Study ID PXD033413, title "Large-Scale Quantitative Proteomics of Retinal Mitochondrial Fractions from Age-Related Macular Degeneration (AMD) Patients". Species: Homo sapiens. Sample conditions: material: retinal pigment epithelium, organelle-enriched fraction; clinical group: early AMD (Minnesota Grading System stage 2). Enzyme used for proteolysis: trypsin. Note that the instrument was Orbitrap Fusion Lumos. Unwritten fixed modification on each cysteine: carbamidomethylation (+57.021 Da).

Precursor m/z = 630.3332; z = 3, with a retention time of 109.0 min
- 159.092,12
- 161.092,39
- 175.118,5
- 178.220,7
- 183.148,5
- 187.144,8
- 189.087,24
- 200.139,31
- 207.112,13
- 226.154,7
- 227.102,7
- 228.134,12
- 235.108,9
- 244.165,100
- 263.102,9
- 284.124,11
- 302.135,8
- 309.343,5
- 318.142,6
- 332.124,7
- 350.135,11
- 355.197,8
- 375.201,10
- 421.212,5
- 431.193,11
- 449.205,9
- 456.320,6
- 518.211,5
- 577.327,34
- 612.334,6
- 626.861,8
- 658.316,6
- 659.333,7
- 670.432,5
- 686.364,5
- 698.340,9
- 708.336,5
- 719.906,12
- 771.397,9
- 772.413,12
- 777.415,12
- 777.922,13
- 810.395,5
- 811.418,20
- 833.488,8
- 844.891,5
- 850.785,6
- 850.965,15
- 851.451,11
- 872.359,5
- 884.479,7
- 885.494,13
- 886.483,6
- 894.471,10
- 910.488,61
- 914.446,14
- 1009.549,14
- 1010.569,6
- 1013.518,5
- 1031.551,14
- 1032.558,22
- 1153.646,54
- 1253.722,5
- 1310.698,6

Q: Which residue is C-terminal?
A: Lysine, i.e. K.

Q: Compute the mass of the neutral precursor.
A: The value is 1887.978 Da, the product of (m/z − 1.00728) and 3.

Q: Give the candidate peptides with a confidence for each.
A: TSFDSVVPEKLDDLVPK 0.99

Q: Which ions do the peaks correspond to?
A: 161.092 = a2, 189.087 = b2, 226.154 = y2-H2O, 244.165 = y2, 284.124 = int. DSV-H2O, 302.135 = int. DSV, 318.142 = b3-H2O, 332.124 = int. SFD-H2O, 350.135 = int. SFD, 355.197 = int. PEK, 449.205 = int. FDSV, 456.320 = y4, 577.327 = y10^2, 626.861 = y11^2, 686.364 = y6, 708.336 = b13-H2O^2, 719.906 = y13^2, 777.415 = y14^2, 777.922 = y14^2 isotope, 850.965 = y15^2, 894.471 = y16^2, 1153.646 = y10

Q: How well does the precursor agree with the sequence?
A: Theoretical m/z = 630.3349, thus error = -2.7 ppm.

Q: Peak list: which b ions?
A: b2.

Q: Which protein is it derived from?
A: Alpha-1,3/1,6-mannosyltransferase ALG2 (ALG2, Q9H553), residues 206 to 222.